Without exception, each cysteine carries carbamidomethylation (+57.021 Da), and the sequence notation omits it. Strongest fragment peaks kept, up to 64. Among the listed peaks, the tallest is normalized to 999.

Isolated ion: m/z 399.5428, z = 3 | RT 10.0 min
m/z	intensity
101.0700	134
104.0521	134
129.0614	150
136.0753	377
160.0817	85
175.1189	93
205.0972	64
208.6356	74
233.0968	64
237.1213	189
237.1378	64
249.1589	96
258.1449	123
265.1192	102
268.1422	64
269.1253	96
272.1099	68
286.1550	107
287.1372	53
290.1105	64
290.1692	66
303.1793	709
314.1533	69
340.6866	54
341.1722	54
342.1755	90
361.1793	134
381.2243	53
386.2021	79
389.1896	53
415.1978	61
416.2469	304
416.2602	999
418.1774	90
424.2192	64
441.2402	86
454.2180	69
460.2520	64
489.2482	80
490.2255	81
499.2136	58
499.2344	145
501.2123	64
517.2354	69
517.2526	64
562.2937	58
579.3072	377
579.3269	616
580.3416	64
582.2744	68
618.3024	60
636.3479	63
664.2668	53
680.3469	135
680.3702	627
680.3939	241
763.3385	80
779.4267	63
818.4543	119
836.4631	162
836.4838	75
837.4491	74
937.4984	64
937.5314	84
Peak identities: y1 175.1189; y2 303.1793; y3 416.2602; y3(2+) 208.6356; y4 579.3269; y4(2+) 290.1692; y5 680.3702; y5(2+) 340.6866; y6 779.4267; y7 836.4631; y8 937.4984; b5 418.1774; b6 517.2354; b7 618.3024; y2-NH3 286.1550; y4-NH3 562.2937; y6-H2O(2+) 381.2243; y7-H2O 818.4543; y8-H2O(2+) 460.2520; b6-H2O 499.2344; b8-H2O 763.3385; a2 101.0700; a6 489.2482; internal MT 233.0968; internal TY-CO 237.1213; internal TGV 258.1449; internal TY 265.1192; immonium M 104.0521; immonium Y 136.0753
Ranked matches:
1. GAMTGVTYIQR, 0.99
Precursor error: +3.9 ppm; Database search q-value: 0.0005; Precursor neutral mass: 1195.607 Da

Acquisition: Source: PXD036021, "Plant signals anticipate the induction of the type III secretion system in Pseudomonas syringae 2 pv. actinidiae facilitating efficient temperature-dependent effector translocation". The specimen is from Pseudomonas syringae. Digestion: trypsin. For these measurements the instrument was TripleTOF 5600.